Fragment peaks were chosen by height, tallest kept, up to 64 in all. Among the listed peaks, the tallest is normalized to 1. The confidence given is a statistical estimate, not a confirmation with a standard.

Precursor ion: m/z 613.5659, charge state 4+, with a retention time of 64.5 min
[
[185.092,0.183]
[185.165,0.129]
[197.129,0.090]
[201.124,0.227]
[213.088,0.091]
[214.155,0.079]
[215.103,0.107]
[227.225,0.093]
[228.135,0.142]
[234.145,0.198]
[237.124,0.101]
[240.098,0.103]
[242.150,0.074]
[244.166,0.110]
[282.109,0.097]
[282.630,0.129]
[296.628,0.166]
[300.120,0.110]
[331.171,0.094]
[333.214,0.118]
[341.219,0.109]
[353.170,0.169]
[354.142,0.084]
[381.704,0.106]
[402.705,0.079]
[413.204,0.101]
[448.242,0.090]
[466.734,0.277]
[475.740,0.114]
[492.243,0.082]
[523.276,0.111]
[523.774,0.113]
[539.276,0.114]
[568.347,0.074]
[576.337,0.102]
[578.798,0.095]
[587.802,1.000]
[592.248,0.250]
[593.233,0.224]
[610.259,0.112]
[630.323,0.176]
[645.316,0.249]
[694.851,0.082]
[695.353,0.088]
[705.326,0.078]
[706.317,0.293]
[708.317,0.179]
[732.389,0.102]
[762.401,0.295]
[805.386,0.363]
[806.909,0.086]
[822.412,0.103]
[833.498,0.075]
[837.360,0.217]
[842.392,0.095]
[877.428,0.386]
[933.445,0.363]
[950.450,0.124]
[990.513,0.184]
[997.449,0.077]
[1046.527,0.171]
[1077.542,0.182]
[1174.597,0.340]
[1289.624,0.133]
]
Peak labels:
mz,ion
234.145,y2
333.214,y3
448.242,y4
576.337,y5
762.401,y7
381.704,y7++
877.428,y8
990.513,y9
1077.542,y10
539.276,y10++
1174.597,y11
587.802,y11++
1289.624,y12
645.316,y12++
694.851,y13++
610.259,b5
822.412,b7
475.740,b8++
578.798,y11-H2O++
806.909,y15-NH3++
240.098,b2-NH3
354.142,b3-H2O
592.248,b5-H2O
593.233,b5-NH3
296.628,b5-H2O++
706.317,b6-NH3
353.170,b6-H2O++
805.386,b7-NH3
402.705,b7-H2O++
933.445,b8-NH3
466.734,b8-H2O++
1046.527,b9-NH3
523.276,b9-H2O++
630.323,b11-H2O++
185.092,int(PS)
201.124,int(SL)
213.088,int(DP)
214.155,int(QL-CO)
215.103,int(VD)
228.135,int(VQ)
242.150,int(QL)
282.109,int(DPS-H2O)
300.120,int(DPS)
341.219,int(IVQ)
413.204,int(DPSL)
523.774,b9-H2O++ 13C
695.353,y13++ 13C
Candidates, best first:
  QQDTHIVQLVDPSLDGEKDVSK (secure)
Mods: none; Calculated monoisotopic mass: 2450.2289 Da; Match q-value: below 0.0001; Neutral mass: 2450.234 Da

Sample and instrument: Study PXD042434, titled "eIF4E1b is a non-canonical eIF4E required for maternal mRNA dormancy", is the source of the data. Sample from Danio rerio. The digestion used trypsin. MS2 fragmentation method: HCD.